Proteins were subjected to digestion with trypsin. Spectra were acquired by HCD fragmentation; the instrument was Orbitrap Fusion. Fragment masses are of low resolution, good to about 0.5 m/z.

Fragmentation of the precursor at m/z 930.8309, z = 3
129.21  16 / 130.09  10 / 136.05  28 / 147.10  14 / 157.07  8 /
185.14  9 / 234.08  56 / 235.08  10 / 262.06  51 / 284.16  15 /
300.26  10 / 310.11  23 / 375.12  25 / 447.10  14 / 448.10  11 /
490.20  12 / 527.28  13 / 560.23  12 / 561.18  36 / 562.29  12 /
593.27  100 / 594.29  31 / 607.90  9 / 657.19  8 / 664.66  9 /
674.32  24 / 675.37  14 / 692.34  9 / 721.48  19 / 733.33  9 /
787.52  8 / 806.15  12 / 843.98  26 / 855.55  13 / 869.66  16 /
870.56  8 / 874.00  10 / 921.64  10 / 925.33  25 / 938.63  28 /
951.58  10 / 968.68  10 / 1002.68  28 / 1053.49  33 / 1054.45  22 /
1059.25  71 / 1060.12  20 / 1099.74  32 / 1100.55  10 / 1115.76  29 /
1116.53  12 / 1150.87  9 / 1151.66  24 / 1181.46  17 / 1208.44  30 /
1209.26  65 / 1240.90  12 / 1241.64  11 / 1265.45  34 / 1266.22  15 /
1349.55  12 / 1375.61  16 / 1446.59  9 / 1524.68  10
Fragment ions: 593.27 (y5), 1059.25 (y19^2+), 234.08 (a2), 262.06 (b2), 561.18 (b5), 1265.45 (y23^2+), 1053.49 (y9), 1099.74 (b20^2+), 594.29 (y5 isotope), 1208.44 (y22^2+), 1115.76 (y20^2+), 136.05 (Y immonium), 938.63 (y17^2+), 1002.68 (y18^2+), 843.98 (y23^3+), 375.12 (b3), 674.32 (b6), 310.11 (y2), 1054.45 (y9 isotope), 721.48 (b12^2+), 1181.46 (y11), 869.66 (b16^2+), 147.10 (y1), 527.28 (y9^2+), 1349.55 (y13), 490.20 (b4), 562.29 (b5 isotope), 1241.64 (b23^2+), 968.68 (b18^2+), 874.00 (y16^2+), 607.90 (b10^2+), 1446.59 (y14-NH3), 692.34 (y6), 787.52 (b7), 657.19 (b6-NH3)
Best match: NFIDAIIKEK[Acetyl]INPAGAPTYVPGEYK - 0.55 / NFIDAIIK[Acetyl]EKINPAGAPTYVPGEYK - 0.25
Localization is not certain.
Neutral mass: 2789.471 Da